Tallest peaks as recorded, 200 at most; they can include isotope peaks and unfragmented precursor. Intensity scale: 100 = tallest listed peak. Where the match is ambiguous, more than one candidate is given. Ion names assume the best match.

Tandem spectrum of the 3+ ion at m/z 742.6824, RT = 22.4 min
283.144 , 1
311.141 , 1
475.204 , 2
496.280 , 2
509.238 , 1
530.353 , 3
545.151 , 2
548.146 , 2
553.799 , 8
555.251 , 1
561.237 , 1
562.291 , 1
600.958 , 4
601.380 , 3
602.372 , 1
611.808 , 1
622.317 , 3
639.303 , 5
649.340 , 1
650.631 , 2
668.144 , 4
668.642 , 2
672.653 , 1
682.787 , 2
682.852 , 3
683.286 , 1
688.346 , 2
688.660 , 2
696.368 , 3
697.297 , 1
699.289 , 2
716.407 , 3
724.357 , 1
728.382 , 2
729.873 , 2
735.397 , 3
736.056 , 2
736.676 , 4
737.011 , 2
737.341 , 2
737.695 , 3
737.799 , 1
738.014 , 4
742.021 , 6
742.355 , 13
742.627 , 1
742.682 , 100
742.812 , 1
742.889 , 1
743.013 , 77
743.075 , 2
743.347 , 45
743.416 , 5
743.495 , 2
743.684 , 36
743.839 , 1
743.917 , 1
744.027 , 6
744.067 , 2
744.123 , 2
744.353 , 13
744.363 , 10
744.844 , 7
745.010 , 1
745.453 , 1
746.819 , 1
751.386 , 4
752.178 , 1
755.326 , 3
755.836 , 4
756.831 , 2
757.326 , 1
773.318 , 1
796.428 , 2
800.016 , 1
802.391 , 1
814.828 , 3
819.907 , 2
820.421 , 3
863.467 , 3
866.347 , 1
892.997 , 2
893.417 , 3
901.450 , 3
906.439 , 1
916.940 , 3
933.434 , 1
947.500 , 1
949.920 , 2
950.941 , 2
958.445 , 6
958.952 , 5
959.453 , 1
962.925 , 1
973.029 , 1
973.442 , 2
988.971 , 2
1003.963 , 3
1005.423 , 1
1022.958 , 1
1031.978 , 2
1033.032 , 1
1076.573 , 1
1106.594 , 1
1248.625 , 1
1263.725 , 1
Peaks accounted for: 283.14 [a2], 311.14 [b2], 496.28 [y8 2+], 553.80 [y9 2+], 601.38 [y5], 639.30 [y16 3+], 716.41 [y6], 736.68 [prec-H2O 3+], 737.01 [prec-H2O 3+ M+1], 737.34 [prec-H2O 3+ M+2], 742.68 [prec 3+], 743.01 [prec 3+ M+1], 743.35 [prec 3+ M+2], 743.68 [prec 3+ M+3], 746.82 [b12-H2O 2+], 755.84 [b12 2+], 863.47 [y7], 958.45 [y16 2+], 958.95 [y16 2+ M+1], 959.45 [y16 2+ M+2], 1005.42 [b8], 1031.98 [y17 2+], 1106.59 [y9]
Peptide matches:
1) YFDYHHAAN(deam)DKFDAINKR: 85%
Modifications: deamidation on N9; Molecular formula: C101H140N28O30; Monoisotopic mass: 2225.0290 Da; Precursor error: -1.6 ppm; Bond coverage: 8 of 17; Neutral mass: 2225.025 Da

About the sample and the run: The sample was prepared from Flavobacterium sp. F52. Recorded for this sample: material: whole cells; medium: minimal A medium with glucose. The protease here was trypsin. Mass spectrometer: Orbitrap Fusion.